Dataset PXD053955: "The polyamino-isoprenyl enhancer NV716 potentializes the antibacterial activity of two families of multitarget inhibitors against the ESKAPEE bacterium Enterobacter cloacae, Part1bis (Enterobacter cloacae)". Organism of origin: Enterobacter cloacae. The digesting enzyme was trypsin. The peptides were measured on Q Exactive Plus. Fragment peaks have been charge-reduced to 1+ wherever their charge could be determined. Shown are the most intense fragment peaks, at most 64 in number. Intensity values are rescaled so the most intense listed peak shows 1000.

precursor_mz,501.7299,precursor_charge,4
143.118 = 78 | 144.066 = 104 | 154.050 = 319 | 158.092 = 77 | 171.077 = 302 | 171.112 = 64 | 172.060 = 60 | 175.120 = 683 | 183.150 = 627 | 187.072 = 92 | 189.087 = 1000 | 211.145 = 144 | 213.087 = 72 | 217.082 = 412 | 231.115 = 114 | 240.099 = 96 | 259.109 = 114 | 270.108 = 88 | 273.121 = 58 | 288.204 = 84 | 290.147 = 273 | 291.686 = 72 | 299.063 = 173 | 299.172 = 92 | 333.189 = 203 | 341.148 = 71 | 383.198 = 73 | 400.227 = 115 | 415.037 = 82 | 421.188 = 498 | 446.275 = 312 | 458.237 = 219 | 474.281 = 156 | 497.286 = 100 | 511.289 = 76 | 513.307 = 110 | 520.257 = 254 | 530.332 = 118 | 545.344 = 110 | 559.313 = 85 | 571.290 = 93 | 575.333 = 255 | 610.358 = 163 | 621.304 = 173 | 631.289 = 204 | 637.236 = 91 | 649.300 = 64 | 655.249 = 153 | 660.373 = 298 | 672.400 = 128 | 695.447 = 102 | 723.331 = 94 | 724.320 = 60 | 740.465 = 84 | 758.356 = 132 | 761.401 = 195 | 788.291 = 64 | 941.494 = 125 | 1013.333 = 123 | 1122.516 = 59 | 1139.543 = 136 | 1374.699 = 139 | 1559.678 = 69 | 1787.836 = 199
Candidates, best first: {"SEPIKGDVLNYDEVMDR with an aluminium ion in place of three protons (+23.958 Da) (unlocalised)": 0.40}
Measured neutral mass: 2002.890 Da
Ion assignments: y1 175.12 | y2 290.15 | y3 421.19 | y4 520.26 | y5 649.30 | y6 788.29 | y15 1787.84 | b2 217.08 | y1-17 158.09 | y2-17 273.12 | y5-18 631.29 | y13-18 1559.68 | a2 189.09 | internal PIKGD 511.29 | internal PIKGDV 610.36